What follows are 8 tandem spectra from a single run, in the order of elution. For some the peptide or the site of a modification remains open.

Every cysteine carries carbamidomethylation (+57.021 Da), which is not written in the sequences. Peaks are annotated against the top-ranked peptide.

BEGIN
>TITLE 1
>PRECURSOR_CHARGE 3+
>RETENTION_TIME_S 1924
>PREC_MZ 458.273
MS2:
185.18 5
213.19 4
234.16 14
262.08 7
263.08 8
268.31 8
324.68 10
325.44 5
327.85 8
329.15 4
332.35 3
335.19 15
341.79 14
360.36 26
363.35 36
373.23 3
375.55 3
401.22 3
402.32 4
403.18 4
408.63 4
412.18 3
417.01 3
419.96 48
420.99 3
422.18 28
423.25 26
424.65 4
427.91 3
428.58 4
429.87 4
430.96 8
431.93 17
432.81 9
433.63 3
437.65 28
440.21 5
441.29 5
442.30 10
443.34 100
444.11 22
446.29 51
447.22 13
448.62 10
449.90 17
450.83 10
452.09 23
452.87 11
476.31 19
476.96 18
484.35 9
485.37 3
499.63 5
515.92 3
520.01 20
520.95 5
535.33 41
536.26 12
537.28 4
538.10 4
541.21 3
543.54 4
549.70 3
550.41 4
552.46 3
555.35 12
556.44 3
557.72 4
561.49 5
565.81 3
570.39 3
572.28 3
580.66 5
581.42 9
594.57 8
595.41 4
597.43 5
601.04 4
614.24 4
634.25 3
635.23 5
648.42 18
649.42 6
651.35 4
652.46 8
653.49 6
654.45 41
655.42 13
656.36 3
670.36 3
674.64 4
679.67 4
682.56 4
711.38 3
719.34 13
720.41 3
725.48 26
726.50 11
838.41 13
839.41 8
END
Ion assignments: {"185.18": "a2", "213.19": "b2", "234.16": "y2", "324.68": "y6++", "327.85": "b7++", "335.19": "y3", "360.36": "y7++", "363.35": "b8++", "419.96": "b9++", "422.18": "y4", "476.31": "b10++", "520.01": "b11++", "535.33": "y5", "536.26": "y5 isotope", "555.35": "b6", "556.44": "b6 isotope", "648.42": "y6", "649.42": "y6 isotope", "654.45": "b7", "655.42": "b7 isotope", "725.48": "b8", "726.50": "b8 isotope"}
Candidate: VLN[Deamidated]GLGVAIISTSK - 90%
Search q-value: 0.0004; Source protein: Small ribosomal subunit protein uS8 (rpsH, A0A0U2VHD9)

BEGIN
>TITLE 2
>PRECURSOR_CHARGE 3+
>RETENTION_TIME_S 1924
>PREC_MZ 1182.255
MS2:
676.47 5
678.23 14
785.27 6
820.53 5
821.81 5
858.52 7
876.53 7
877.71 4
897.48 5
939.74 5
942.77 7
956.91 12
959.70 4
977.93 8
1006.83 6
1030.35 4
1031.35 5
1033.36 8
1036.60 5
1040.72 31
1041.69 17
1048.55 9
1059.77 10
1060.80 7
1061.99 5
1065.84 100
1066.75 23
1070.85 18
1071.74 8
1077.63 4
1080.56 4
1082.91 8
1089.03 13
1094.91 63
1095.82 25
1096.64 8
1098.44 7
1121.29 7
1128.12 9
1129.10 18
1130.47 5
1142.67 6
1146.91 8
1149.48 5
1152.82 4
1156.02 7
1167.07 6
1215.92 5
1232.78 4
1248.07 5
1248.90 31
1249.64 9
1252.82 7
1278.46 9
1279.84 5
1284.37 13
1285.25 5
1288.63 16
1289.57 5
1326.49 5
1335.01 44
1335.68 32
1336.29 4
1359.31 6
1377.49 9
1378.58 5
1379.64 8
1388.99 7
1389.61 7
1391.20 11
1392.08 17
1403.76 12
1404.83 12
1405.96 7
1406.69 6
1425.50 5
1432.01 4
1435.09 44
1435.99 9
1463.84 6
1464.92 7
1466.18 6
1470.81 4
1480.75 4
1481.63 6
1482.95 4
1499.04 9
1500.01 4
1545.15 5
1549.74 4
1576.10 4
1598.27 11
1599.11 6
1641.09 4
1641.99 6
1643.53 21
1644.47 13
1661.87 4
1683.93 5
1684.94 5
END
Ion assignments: {"956.91": "y26+++", "1040.72": "y9", "1041.69": "y9 isotope", "1048.55": "b10", "1065.84": "y29+++", "1070.85": "y19++", "1094.91": "y30+++", "1248.90": "y22++", "1249.64": "y11-H2O", "1284.37": "y23++", "1335.01": "y24++", "1391.20": "y25++", "1404.83": "b13", "1405.96": "b13 isotope", "1435.09": "y26++", "1499.04": "y27++", "1598.27": "y29++", "1661.87": "b15"}
Candidate: DFSPTQSITAQDIQENEATISNIPINDQKPTK via the M+1 peak - 45%; DFSPTQSITAQDIQENEATISNIPIN[Deamidated]DQKPTK - 20%; DFSPTQSITAQDIQENEATISN[Deamidated]IPINDQKPTK - 15%; DFSPTQSITAQDIQEN[Deamidated]EATISNIPINDQKPTK - 10%
Deamidation and a 13C precursor both add about 1 Da.

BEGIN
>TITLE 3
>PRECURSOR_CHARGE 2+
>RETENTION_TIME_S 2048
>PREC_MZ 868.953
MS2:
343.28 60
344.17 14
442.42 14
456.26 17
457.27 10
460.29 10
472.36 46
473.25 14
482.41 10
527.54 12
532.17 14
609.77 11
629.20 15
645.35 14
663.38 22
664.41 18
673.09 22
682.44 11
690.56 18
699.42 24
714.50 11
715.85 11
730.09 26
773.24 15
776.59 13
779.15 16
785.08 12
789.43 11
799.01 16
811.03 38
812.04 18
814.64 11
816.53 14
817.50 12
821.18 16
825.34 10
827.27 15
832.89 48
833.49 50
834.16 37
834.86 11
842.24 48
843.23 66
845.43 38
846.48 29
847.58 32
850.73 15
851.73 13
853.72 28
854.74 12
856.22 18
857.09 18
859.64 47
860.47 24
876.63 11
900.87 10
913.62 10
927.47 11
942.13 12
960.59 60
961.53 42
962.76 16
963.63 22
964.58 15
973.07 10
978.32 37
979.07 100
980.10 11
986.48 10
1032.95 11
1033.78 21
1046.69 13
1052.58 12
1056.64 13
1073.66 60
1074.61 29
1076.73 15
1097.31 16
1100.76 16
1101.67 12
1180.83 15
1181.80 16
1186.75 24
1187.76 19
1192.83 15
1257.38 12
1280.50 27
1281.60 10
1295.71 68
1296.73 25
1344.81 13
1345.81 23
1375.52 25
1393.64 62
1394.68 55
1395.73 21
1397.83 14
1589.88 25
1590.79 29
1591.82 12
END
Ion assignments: {"472.36": "y4", "473.25": "y4 isotope", "532.17": "b5-H2O", "645.35": "b6-H2O", "663.38": "b6", "714.50": "y6", "776.59": "b7", "811.03": "y14++", "845.43": "y7", "859.64": "prec-H2O++", "960.59": "y8", "961.53": "y8 isotope", "1056.64": "y9-NH3", "1073.66": "y9", "1074.61": "y9 isotope", "1186.75": "y10", "1187.76": "y10 isotope", "1344.81": "y12", "1589.88": "b14", "1590.79": "b14 isotope"}
Candidate: DYLSALIDMNKPIDK via the M+1 peak - 99%
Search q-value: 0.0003

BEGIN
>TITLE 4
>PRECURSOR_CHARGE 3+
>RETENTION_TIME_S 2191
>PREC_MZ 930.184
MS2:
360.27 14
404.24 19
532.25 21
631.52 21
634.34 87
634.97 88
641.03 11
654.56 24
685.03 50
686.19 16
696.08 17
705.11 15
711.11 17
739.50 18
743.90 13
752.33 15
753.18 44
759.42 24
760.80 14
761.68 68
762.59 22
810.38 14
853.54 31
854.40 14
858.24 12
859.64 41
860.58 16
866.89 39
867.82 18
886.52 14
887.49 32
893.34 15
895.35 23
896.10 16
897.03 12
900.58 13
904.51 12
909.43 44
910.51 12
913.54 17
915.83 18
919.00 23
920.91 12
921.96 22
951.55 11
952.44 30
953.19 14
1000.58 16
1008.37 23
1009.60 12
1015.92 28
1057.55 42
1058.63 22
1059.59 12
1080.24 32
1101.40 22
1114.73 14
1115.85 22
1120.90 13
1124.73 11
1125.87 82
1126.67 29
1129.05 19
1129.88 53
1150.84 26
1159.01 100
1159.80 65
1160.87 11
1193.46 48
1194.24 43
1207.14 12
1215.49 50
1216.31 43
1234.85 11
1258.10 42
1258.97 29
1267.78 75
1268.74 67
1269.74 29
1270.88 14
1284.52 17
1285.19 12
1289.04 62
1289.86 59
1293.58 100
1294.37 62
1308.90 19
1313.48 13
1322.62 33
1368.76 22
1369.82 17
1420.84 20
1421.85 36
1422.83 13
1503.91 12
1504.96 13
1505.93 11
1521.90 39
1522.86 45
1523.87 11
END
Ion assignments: {"360.27": "b3", "404.24": "y4", "532.25": "y5", "631.52": "y6", "654.56": "b12++", "685.03": "y13++", "711.11": "b13++", "759.42": "y7", "761.68": "b14++", "859.64": "y24+++", "866.89": "b16++", "886.52": "b8", "887.49": "y8", "895.35": "y17++ or b17++", "951.55": "b18++", "952.44": "y18++", "1000.58": "y9 or b9", "1015.92": "b19++", "1057.55": "y10", "1058.63": "y10 isotope", "1101.40": "y21++", "1129.05": "b21++", "1159.01": "y22++", "1193.46": "b22++", "1215.49": "y23++", "1258.10": "b23++", "1267.78": "y12", "1268.74": "y12 isotope", "1289.04": "y24++", "1293.58": "b24++", "1368.76": "y13", "1369.82": "y13 isotope", "1420.84": "b13", "1521.90": "b14", "1522.86": "b14 isotope"}
Candidate: VLFLN[Deamidated]NAINHGILTPLGLQQVQEAGK - 45%; VLFLNN[Deamidated]AINHGILTPLGLQQVQEAGK - 40%; VLFLNNAIN[Deamidated]HGILTPLGLQQVQEAGK - 10%
Localization is not certain.

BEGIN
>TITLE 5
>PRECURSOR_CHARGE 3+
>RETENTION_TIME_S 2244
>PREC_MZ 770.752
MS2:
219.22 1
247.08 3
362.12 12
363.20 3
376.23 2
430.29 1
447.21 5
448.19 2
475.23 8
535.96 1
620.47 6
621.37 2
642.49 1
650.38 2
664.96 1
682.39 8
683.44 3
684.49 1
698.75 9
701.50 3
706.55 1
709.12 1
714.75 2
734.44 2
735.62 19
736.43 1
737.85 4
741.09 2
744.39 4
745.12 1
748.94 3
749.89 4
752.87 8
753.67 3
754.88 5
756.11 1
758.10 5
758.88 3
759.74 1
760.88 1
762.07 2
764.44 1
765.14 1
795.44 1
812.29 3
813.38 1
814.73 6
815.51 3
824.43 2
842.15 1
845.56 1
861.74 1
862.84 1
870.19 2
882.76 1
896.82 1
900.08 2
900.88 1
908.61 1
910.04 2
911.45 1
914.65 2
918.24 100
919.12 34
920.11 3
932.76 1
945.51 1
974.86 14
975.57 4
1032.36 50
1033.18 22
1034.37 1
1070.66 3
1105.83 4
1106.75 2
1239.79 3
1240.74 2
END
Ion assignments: {"247.08": "b2", "362.12": "b3", "447.21": "a4", "475.23": "b4", "620.47": "y11++", "682.39": "y6", "683.44": "y6 isotope", "698.75": "y12++", "701.50": "b12++", "748.94": "b13-H2O++", "754.88": "y13++", "758.10": "b13++", "812.29": "y14++", "814.73": "b14++", "918.24": "y16++", "974.86": "y17++", "1032.36": "y18++", "1070.66": "b9", "1105.83": "y19++", "1239.79": "y11", "1240.74": "y11 isotope"}
Candidate: VFDLPDNIRPYAIIPFGYAK via the M+1 peak - 99%
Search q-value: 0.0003

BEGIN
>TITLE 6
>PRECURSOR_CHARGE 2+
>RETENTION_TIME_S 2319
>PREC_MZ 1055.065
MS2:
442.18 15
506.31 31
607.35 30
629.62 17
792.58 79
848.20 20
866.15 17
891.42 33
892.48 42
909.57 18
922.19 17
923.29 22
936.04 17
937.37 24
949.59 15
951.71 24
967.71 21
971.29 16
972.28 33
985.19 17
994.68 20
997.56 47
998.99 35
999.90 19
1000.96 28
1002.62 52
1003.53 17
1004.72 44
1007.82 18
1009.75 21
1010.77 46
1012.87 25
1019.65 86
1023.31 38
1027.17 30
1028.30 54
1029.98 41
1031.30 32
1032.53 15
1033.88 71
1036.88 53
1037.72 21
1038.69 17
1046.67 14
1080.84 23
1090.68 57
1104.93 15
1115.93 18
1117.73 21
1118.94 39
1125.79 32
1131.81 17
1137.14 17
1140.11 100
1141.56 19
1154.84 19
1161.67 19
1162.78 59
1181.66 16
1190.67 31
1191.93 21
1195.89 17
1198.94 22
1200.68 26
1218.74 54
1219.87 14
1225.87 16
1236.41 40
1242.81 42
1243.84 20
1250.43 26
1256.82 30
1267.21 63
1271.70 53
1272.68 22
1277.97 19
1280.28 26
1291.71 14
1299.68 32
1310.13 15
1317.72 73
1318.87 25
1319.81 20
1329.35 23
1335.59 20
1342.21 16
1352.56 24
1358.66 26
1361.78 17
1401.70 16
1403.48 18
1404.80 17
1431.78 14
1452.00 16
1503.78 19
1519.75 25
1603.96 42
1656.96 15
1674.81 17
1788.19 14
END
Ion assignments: {"506.31": "y4", "607.35": "y5", "792.58": "y7", "1004.72": "y9", "1162.78": "y11", "1200.68": "b11-H2O", "1218.74": "b11", "1219.87": "b11 isotope", "1317.72": "b12", "1318.87": "b12 isotope", "1404.80": "y13", "1431.78": "b13", "1519.75": "y14", "1603.96": "b15", "1656.96": "b16-H2O", "1788.19": "b17"}
Candidate: VLYTIDELTGLVNATAIM[Oxidation]R - 99%
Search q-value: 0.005

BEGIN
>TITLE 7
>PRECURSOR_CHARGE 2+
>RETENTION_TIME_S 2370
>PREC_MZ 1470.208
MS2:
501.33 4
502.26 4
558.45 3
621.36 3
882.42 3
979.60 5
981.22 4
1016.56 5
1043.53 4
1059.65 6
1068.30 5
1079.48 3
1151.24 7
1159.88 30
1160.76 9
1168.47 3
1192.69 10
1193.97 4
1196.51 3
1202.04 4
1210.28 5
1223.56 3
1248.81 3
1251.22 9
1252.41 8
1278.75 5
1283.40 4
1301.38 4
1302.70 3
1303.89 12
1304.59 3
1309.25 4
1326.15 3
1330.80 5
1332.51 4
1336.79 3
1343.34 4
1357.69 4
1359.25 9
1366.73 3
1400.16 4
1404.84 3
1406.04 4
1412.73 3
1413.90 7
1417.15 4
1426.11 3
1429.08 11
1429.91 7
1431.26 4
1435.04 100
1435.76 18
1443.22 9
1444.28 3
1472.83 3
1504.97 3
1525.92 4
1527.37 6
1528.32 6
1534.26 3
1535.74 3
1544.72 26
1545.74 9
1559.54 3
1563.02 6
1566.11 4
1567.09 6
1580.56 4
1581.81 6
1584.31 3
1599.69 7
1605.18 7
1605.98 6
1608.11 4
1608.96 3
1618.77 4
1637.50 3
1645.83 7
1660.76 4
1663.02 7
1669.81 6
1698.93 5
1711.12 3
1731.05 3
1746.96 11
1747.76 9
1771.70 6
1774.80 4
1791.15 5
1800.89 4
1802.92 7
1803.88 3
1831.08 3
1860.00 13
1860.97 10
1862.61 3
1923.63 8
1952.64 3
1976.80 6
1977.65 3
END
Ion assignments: {"501.33": "y5", "621.36": "b6", "1059.65": "y10", "1079.48": "b10", "1159.88": "y22++", "1192.69": "b11", "1302.70": "y12", "1366.73": "a13", "1544.72": "y15", "1545.74": "y15 isotope", "1618.77": "b16-H2O", "1645.83": "y16", "1746.96": "y17", "1860.00": "y18", "1860.97": "y18 isotope"}
Candidate: N[Deamidated]GVYSVPFDVLTTGANNESCVLVAADPK via the M+1 peak - 75%; something else - 25%

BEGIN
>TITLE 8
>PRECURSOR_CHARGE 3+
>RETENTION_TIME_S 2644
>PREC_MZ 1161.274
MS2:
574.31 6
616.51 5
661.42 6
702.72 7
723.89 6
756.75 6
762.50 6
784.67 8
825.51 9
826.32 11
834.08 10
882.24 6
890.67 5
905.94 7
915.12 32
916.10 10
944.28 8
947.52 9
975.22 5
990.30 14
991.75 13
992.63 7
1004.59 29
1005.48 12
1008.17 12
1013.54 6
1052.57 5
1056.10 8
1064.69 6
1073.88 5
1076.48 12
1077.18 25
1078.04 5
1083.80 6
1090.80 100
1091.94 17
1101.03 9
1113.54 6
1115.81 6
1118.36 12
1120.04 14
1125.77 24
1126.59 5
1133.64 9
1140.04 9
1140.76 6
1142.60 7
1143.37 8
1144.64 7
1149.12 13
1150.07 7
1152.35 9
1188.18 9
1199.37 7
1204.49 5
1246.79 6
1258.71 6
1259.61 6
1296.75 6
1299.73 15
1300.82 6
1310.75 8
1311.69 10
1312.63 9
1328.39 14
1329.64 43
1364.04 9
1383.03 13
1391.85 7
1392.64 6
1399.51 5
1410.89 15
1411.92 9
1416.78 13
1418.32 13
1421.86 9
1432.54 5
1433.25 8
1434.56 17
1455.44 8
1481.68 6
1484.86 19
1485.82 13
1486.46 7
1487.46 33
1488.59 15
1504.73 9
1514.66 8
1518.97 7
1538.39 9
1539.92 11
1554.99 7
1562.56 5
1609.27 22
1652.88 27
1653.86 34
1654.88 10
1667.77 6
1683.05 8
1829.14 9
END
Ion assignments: {"574.31": "y6", "661.42": "y7", "762.50": "y8", "826.32": "b7", "890.67": "y9", "915.12": "y18++", "947.52": "y10", "1004.59": "y11", "1005.48": "y11 isotope", "1052.57": "b19-H2O++", "1076.48": "y21++", "1118.36": "b20++", "1133.64": "y12", "1246.79": "y13", "1299.73": "y25++", "1311.69": "b12-H2O", "1328.39": "y26++", "1329.64": "b12", "1410.89": "b26++", "1539.92": "b14", "1652.88": "b15", "1653.86": "b15 isotope", "1667.77": "b32++", "1829.14": "y18"}
Candidate: LQLDGLWGPYDAPIIPDAWLLEGGQTSAGSIVK via the M+1 peak - 90%
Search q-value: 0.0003

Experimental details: The biological material was derived from Eubacterium limosum. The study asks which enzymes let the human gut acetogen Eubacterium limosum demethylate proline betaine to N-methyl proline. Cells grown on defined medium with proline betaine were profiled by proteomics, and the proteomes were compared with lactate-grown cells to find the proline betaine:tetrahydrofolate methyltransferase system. Sample details: strain: ATCC 8486; material: cells; medium: defined medium with 50 mM proline betaine; treatment: growth substrate proline betaine. Proteolysis: trypsin. Mass spectrometer used: Orbitrap Fusion. Fragment masses are of low resolution, good to about 0.5 m/z.